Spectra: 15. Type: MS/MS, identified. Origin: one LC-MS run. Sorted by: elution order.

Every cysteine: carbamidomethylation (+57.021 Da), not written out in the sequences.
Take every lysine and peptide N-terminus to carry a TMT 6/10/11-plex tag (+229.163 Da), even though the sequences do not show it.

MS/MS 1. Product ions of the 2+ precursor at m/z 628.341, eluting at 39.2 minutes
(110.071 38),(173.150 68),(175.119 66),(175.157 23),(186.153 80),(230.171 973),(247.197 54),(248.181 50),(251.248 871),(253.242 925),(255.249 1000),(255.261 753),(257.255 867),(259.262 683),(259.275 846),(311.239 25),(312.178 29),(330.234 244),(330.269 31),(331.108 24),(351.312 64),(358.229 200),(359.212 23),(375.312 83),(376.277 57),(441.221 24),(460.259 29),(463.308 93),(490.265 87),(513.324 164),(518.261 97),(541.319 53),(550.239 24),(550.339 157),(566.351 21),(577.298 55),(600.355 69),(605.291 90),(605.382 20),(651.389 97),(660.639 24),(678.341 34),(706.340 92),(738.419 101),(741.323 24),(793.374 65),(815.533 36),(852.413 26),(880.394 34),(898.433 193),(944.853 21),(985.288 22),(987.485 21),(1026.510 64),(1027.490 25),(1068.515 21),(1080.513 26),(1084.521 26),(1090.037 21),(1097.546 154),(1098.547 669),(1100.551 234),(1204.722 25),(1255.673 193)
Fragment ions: intact tag at 230.17, a1 at 330.23, b1 at 358.23, precursor at 1255.67, y3 at 550.34, y5 at 738.42, b2 at 518.26, y4 at 651.39, y2 at 463.31, b4 at 706.34, b3 at 605.29, a2 at 490.27, b5 at 793.37, y1 at 376.28, a3 at 577.30, b6 at 880.39, a4 at 678.34, a6 at 852.41, y6-NH3 2+ at 441.22
Call: QCSTSSK
Match confidence: 90%

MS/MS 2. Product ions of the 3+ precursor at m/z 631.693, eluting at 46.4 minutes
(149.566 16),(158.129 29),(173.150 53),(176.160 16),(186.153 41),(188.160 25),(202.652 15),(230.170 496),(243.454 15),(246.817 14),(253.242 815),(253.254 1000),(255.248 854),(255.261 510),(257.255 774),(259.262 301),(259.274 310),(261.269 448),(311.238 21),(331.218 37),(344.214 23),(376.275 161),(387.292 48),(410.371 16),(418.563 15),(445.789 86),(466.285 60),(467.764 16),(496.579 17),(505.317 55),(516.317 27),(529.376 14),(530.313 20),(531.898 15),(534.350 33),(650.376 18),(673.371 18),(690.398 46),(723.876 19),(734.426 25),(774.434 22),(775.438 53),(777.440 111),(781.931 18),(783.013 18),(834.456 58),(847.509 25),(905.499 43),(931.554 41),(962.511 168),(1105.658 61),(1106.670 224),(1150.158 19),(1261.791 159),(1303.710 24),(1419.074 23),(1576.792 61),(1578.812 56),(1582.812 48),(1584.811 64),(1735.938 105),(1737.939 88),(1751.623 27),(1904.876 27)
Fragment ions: intact tag at 230.17, y8 at 962.51, y1 at 376.28, y5 at 777.44, b4 2+ at 466.29, y6 at 834.46, y2 at 505.32, y4 at 690.40, y7 at 905.50, b4 at 931.55, b1 at 331.22, b6 2+ at 530.31, y4-NH3 at 673.37, y11 2+ at 781.93
Call: TKQDGAGSGQEK
Match confidence: 90%

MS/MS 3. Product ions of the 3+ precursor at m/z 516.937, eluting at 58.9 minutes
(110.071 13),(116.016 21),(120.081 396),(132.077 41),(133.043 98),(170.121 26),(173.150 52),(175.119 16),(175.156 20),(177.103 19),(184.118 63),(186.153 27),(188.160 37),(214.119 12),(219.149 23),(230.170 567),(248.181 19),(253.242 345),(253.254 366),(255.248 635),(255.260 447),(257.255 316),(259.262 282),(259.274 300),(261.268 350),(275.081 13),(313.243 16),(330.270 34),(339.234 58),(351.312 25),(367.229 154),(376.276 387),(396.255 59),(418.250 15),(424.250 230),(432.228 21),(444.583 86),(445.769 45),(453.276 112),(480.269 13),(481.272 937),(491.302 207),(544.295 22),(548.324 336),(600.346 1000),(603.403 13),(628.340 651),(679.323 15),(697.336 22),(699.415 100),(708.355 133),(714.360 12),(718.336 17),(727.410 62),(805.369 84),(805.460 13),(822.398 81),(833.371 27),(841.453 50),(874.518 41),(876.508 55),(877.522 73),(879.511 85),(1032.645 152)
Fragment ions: a4 at 600.35, b3 at 481.27, b4 at 628.34, intact tag at 230.17, F immonium at 120.08, y1 at 376.28, y3 at 548.32, b2 at 424.25, y2 at 491.30, b1 at 367.23, y4 at 708.36, a3 at 453.28, a5 at 699.42, C(cam) immonium at 133.04, y5-NH3 at 805.37, y5 at 822.40, b1 2+ at 184.12, b5 at 727.41, a2 at 396.26, a1 at 339.23, b6 at 841.45, H immonium at 110.07, int(NC) at 275.08, int(VN) at 214.12
Call: HGGFVNCGDK
Match confidence: 99%

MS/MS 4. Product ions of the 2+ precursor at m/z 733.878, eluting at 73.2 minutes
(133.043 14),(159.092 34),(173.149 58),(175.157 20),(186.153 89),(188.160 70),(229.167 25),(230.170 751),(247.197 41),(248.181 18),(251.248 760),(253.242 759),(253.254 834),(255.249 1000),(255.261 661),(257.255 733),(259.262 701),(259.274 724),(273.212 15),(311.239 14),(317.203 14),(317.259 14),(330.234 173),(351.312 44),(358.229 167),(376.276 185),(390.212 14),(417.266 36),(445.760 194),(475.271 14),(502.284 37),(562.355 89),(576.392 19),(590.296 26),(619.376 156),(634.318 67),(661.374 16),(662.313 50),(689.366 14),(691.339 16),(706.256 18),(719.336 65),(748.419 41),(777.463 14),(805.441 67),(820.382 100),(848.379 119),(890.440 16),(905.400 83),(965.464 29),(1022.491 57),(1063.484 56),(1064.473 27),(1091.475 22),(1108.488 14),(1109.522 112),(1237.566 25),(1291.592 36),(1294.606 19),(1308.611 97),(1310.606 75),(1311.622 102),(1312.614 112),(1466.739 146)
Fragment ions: intact tag at 230.17, y1 at 376.28, a1 at 330.23, b1 at 358.23, y3 at 619.38, precursor at 1466.74, b6 at 848.38, y8 at 1109.52, a6 at 820.38, y2 at 562.36, b7 at 905.40, a4 at 634.32, y5 at 805.44, b5 at 719.34, y7 at 1022.49, a8 at 1063.48, b4 at 662.31, y4 at 748.42, b3 at 502.28, a2 at 417.27, W immonium at 159.09, y6 at 965.46, b8 at 1091.48, a5 at 691.34, C(cam) immonium at 133.04
Call: QSGCGEGWK
Match confidence: 99%
Probably co-isolated: SGESVSNSLK, charge 2, m/z 733.42; its peaks: y3 at 576.39, b4 at 590.30, b5 at 689.37, y5 at 777.46, b7 at 890.44

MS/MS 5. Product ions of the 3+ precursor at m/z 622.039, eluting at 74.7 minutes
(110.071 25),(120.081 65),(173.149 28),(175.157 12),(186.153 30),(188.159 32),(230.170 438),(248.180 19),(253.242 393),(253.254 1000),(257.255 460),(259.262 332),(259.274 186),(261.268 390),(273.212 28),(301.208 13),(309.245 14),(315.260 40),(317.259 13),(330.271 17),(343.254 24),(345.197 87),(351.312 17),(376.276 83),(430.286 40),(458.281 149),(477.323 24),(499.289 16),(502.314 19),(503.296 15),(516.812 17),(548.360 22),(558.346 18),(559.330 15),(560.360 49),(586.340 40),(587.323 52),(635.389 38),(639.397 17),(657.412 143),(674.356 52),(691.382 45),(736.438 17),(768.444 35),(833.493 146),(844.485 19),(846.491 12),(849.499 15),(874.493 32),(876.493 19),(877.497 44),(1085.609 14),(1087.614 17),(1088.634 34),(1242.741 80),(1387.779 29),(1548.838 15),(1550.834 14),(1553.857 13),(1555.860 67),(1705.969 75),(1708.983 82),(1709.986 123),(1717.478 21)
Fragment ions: intact tag at 230.17, b2 at 458.28, y6 at 833.49, b1 at 345.20, y1 at 376.28, b4 at 674.36, b3 at 587.32, a2 at 430.29, y4 at 635.39, b9 at 1387.78, y2 at 477.32, y3 at 548.36, y5 at 736.44, y8 2+ at 639.40, a3 at 559.33
Call: DLESKPTSATK
Match confidence: 90%

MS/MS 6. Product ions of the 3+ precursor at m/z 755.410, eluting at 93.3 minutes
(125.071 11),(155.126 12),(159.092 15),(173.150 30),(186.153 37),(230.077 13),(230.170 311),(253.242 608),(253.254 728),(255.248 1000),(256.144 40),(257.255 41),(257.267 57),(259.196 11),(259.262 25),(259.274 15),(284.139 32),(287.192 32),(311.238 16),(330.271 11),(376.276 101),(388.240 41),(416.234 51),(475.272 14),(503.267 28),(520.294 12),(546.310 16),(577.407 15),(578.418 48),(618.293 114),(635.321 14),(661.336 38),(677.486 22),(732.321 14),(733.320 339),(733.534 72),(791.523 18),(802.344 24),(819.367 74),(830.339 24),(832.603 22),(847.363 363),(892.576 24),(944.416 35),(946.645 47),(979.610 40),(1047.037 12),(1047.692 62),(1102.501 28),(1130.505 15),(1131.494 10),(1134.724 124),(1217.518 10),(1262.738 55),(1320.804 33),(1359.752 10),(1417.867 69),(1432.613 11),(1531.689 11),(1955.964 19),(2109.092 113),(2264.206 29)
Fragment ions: b6 at 847.36, b5 at 733.32, intact tag at 230.17, y6 at 1134.72, b4 at 618.29, y1 at 376.28, a6 at 819.37, y2 at 733.53, y8 at 1417.87, y5 at 1047.69, b2 at 416.23, y4 at 946.65, a2 at 388.24, b7 at 944.42, y7 at 1320.80, b1 at 287.19, precursor at 2264.21, b3 at 503.27, a8 at 1102.50, b6-NH3 at 830.34, y3 at 832.60, W immonium at 159.09, b8 at 1130.51, a3 at 475.27, b11 at 1432.61, a1 at 259.20, b12 at 1531.69, b9 at 1217.52
Call: GESDDNPWSTNVKK
Match confidence: 99%

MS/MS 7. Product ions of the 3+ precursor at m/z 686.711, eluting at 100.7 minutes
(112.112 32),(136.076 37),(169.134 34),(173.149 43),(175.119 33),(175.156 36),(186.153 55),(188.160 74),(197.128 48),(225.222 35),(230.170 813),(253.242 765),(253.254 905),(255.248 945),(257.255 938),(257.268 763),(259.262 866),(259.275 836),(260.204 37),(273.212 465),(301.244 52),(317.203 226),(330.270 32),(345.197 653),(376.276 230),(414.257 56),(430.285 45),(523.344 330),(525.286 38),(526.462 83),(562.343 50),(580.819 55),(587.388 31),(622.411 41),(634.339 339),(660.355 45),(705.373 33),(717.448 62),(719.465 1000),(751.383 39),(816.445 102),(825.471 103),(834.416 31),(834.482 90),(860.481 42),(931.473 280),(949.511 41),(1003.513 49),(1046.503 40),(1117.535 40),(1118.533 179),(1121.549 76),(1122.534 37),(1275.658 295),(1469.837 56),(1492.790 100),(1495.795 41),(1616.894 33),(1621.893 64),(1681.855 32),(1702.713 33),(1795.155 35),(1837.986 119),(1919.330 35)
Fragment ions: y4 at 719.47, intact tag at 230.17, b1 at 345.20, y2 at 523.34, b7-CH4SO at 1275.66, y1 at 376.28, a1 at 317.20, y5 at 834.48, y8 at 1469.84, a2 at 414.26, y6 at 949.51, y3 at 622.41, int(YKDD) at 751.38, b3-CH4SO at 525.29, Y immonium at 136.08
Call: DPM(ox)YKDDPVFK
Match confidence: 99%

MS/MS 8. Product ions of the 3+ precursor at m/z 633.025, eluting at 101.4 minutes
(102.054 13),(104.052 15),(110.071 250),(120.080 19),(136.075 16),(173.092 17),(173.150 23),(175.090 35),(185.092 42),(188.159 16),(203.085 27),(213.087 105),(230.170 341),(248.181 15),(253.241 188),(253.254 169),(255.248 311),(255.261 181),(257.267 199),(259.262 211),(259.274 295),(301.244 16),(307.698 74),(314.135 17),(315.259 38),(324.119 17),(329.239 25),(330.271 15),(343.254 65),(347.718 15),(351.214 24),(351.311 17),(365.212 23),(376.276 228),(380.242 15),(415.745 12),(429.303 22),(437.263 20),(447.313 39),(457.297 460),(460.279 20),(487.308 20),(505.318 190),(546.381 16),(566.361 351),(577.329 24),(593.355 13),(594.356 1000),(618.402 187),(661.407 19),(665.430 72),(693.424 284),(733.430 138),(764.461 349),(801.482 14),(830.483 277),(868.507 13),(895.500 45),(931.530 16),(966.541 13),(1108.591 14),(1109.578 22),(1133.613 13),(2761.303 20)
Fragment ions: b3 at 594.36, b2 at 457.30, a3 at 566.36, b5 at 764.46, intact tag at 230.17, b4 at 693.42, y5 at 830.48, H immonium at 110.07, y1 at 376.28, y2 at 505.32, y3 at 618.40, y4 at 733.43, int(PD) at 213.09, a4 at 665.43, b1 at 343.25, b6 at 895.50, int(PD-CO) at 185.09, a1 at 315.26, int(AM-CO) at 175.09, int(AM) at 203.09, b3-NH3 at 577.33, a2 at 429.30, y2-H2O at 487.31, int(AT) at 173.09, int(TPD) at 314.14, y6 at 931.53, M immonium at 104.05, b7 at 966.54, E immonium at 102.05, y8 at 1133.61, y5 2+ at 415.75
Call: INHVAMATPDIEK
Match confidence: 99%

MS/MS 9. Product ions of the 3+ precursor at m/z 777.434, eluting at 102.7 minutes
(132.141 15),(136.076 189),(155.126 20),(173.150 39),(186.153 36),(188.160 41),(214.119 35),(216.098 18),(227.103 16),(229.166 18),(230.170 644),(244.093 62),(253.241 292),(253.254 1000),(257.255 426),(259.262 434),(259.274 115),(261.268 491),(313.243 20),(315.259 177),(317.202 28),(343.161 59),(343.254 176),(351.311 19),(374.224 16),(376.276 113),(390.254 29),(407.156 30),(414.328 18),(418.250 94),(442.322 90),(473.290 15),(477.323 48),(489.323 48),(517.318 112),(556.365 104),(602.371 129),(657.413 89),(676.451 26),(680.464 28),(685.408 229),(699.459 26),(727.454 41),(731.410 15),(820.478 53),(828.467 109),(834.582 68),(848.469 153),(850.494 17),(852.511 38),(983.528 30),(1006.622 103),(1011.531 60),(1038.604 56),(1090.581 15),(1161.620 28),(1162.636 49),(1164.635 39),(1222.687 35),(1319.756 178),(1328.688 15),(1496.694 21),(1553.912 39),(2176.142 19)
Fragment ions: intact tag at 230.17, b4 at 685.41, Y immonium at 136.08, y8 at 1319.76, a1 at 315.26, b1 at 343.25, b5 at 848.47, y1 at 376.28, b3 at 556.37, y5 at 1006.62, b2 at 442.32, a4 at 657.41, y3 at 834.58, b6 at 1011.53, int(VNE) at 343.16, a5 at 820.48, y2 at 477.32, int(NEY) at 407.16, a2 at 414.33, b7-H2O at 1090.58
Call: IVNEYYPTDGDKTK
Match confidence: 99%
Probably co-isolated: STVPLPEPEK, charge 2, m/z 777.96; its peaks: b2 at 418.25, b3 at 517.32, y3 at 602.37, b5 at 727.45, y4 at 731.41, y5 at 828.47, y7 at 1038.60

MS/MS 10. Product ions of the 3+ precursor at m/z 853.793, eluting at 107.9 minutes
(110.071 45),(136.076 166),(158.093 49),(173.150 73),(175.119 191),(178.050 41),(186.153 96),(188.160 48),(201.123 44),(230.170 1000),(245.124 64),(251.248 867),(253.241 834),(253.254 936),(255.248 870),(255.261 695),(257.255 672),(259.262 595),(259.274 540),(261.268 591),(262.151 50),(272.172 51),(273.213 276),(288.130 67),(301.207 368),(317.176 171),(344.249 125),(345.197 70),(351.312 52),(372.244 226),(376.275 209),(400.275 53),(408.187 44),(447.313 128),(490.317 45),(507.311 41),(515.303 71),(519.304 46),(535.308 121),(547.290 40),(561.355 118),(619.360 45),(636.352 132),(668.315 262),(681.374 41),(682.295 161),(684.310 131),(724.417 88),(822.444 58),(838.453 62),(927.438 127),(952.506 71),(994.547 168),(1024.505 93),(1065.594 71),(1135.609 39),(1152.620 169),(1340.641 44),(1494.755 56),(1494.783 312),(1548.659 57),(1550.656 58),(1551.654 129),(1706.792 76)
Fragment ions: intact tag at 230.17, b9 at 1494.78, y1 at 376.28, b6 at 1152.62, Y immonium at 136.08, y2 at 447.31, y3 at 561.36, y4 at 724.42, b5 at 1065.59, y6 at 952.51, b1 at 345.20, y5 at 838.45, b8-H2O 2+ at 681.37, b6-NH3 at 1135.61
Call: DKYEASLNDINNYNAK
Match confidence: 90%

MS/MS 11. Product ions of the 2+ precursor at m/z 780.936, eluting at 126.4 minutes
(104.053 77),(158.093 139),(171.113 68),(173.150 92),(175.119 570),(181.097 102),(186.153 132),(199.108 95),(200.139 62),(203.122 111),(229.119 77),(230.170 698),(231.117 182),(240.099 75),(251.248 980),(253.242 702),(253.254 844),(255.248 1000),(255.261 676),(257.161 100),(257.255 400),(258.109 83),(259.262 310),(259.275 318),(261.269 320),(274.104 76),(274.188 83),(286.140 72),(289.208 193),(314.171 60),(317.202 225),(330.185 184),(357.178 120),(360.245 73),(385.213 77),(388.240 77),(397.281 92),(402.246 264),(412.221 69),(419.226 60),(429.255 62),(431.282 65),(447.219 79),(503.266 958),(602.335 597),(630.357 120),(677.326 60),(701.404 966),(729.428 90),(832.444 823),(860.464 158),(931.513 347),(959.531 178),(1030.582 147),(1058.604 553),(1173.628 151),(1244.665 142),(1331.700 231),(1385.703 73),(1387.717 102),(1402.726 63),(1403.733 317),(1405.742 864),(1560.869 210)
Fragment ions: b5 at 701.40, b3 at 503.27, b6 at 832.44, intact tag at 230.17, b4 at 602.34, y1 at 175.12, y9 at 1058.60, b7 at 931.51, y3 at 402.25, b1 at 317.20, precursor at 1560.87, a1 at 289.21, int(VVM) at 330.19, int(VM) at 231.12, y8 at 959.53, y7 at 860.46, y10 at 1173.63, b8 at 1030.58, y11 at 1244.67, y1-NH3 at 158.09, y5 at 630.36, int(VEQ) at 357.18, int(VM-CO) at 203.12, y2-NH3 at 257.16, y6 at 729.43, int(EQ) at 258.11, y2 at 274.19, b2 at 388.24, M immonium at 104.05, int(VE) at 229.12, int(EQ-H2O) at 240.10, a2 at 360.25, int(ADV) at 286.14, int(VVMV) at 429.26, int(DVV) at 314.17
Call: SADVVMVVEQVR
Match confidence: 99%

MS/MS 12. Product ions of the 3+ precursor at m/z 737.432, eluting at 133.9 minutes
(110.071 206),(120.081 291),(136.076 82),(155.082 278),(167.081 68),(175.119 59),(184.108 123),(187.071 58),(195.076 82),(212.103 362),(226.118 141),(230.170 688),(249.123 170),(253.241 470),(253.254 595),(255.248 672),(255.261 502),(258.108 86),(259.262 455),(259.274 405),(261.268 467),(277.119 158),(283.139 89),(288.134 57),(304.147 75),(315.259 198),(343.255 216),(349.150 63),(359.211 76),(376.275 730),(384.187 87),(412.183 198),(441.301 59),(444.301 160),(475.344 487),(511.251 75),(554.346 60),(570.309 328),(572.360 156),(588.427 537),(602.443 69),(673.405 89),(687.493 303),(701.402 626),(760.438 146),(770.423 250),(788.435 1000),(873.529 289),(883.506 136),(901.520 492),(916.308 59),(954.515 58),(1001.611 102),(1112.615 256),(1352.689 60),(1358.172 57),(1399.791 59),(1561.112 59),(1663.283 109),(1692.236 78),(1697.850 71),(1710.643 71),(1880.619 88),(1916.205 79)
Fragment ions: b5 at 788.44, y1 at 376.28, intact tag at 230.17, b4 at 701.40, y3 at 588.43, b6 at 901.52, y2 at 475.34, y4 at 687.49, a6 at 873.53, b8 at 1112.62, b5-H2O at 770.42, b1 at 343.26, a1 at 315.26, int(PGAGE) at 412.18, b2 at 444.30, b3 at 572.36, a5 at 760.44, int(PGA) at 226.12, b6-H2O at 883.51, y8 at 1001.61, a4 at 673.41, int(PGAG) at 283.14, int(AGE) at 258.11, int(PGAGEV) at 511.25, b3-H2O at 554.35
Call: ITQESLPNPGAGEVLVK
Match confidence: 99%

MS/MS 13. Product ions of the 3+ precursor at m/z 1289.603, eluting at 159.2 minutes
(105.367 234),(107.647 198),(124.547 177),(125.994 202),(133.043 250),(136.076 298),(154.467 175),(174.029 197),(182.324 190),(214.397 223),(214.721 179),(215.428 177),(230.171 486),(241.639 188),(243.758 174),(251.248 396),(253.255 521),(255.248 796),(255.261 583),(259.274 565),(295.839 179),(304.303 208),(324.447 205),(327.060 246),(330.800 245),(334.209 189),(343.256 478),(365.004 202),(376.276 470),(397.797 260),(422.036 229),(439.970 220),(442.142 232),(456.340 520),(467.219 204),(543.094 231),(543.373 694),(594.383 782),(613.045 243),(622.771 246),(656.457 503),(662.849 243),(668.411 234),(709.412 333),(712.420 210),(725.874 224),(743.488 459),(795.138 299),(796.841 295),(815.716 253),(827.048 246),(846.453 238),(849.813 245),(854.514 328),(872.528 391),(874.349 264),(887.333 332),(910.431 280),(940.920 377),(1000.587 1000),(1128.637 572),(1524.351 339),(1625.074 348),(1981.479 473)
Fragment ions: b7 at 1000.59, y3 at 594.38, b3 at 543.37, b8 at 1128.64, b2 at 456.34, b4 at 656.46, intact tag at 230.17, b1 at 343.26, y1 at 376.28, b5 at 743.49, b6 at 872.53, y4 at 709.41, b6-H2O at 854.51, Y immonium at 136.08, C(cam) immonium at 133.04
Call: LLSLSEQQLVDCSGDYGNEGCNGGLM(ox)DDAFK
Match confidence: 90%

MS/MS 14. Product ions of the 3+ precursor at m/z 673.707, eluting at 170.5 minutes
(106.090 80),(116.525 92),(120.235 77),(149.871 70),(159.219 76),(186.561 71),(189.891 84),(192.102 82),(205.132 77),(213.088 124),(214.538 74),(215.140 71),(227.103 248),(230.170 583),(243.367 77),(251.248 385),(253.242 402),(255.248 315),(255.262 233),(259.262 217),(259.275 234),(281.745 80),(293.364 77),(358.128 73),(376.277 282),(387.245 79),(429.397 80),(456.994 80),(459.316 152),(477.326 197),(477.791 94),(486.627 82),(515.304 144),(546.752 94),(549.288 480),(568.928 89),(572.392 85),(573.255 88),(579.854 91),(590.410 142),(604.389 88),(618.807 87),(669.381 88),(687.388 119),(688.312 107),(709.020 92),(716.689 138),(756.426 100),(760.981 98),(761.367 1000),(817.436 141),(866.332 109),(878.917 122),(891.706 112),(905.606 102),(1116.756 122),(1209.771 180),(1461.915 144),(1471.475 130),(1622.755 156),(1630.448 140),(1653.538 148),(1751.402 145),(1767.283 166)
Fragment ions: b5 at 761.37, intact tag at 230.17, b3 at 549.29, y1 at 376.28, y2 at 477.33, y2-H2O at 459.32, y3 at 590.41, y10 2+ at 687.39, y3-H2O at 572.39
Call: GFDPDPELSEILTK
Match confidence: 90%

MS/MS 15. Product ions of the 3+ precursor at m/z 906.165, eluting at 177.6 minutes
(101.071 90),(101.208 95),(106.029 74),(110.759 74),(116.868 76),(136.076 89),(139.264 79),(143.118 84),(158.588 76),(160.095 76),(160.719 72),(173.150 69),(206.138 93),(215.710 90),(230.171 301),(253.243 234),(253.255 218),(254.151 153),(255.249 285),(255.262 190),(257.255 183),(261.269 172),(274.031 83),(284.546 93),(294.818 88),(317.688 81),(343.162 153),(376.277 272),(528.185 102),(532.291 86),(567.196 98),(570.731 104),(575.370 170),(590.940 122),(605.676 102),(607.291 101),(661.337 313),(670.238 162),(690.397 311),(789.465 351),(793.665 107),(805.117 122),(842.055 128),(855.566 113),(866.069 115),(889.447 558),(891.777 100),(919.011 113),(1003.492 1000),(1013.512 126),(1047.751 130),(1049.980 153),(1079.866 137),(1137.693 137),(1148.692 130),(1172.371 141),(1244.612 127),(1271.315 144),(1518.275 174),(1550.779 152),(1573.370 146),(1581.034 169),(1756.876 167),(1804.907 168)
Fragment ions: b7 at 1003.49, b6 at 889.45, y5 at 789.47, b4 at 661.34, y4 at 690.40, intact tag at 230.17, y1 at 376.28, y3 at 575.37, int(LDN) at 343.16, b9 at 1244.61, Q immonium at 101.07, b3 at 532.29
Call: SNTELDNLQEGIGTLLVDQAK
Match confidence: 90%

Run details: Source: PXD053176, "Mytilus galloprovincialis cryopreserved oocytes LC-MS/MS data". Source organism: Mytilus galloprovincialis. Experimental condition: material: oocytes; multiplexed conditions: seawater control, DMSO 1.5 M, ethylene glycol 1.5 M, each cryoprotectant with flash freezing or monitored slow freezing; fraction: 4. Proteins were digested with trypsin. MS instrument: LTQ Orbitrap Elite.